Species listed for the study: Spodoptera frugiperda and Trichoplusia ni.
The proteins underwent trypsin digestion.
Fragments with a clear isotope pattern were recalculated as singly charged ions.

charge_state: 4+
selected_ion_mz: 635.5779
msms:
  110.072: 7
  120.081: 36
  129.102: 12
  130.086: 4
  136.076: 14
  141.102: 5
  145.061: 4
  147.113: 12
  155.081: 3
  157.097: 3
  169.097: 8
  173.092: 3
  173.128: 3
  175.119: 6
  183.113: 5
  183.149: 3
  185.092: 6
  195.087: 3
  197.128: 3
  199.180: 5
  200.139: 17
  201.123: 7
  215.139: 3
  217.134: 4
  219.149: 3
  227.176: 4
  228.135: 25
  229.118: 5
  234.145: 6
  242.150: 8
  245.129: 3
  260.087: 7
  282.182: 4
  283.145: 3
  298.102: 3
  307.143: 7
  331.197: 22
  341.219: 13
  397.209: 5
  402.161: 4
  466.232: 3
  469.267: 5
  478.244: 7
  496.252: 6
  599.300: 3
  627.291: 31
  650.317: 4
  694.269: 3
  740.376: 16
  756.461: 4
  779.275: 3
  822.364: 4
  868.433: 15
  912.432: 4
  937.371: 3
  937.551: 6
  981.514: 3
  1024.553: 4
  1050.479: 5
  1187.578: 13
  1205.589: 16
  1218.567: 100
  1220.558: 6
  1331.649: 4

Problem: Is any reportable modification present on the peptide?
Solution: Yes, this peptide has carbamidomethylation on C21.

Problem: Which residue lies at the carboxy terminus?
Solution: Lysine [K].

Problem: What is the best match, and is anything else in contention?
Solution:
- HGLTSMLQLLNIPALDKEEEC[Carbamidomethyl]K (99%)

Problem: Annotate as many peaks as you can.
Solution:
110.072  imm H
129.102  y1-H2O+
130.086  y1-NH3+
141.102  int PA-CO
147.113  y1+
169.097  int PA
195.087  b2+
197.128  int LT-H2O
199.180  int LL-CO
200.139  int LN-CO
201.123  int LD-CO
215.139  int LT
227.176  int LL
228.135  int LN
229.118  int LD
242.150  int LQ
245.129  int ML
282.182  int IPA
307.143  y2+
341.219  int LLN
397.209  int PALD
478.244  b5-H2O+
496.252  b5+
599.300  a6+
627.291  b6+
694.269  y5+
740.376  b7+
822.364  y6+
868.433  b8+
981.514  b9+
1050.479  y8+
1218.567  y10+
1331.649  y11+

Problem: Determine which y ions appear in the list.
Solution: y1, y2, y5, y6, y8, y10 and y11.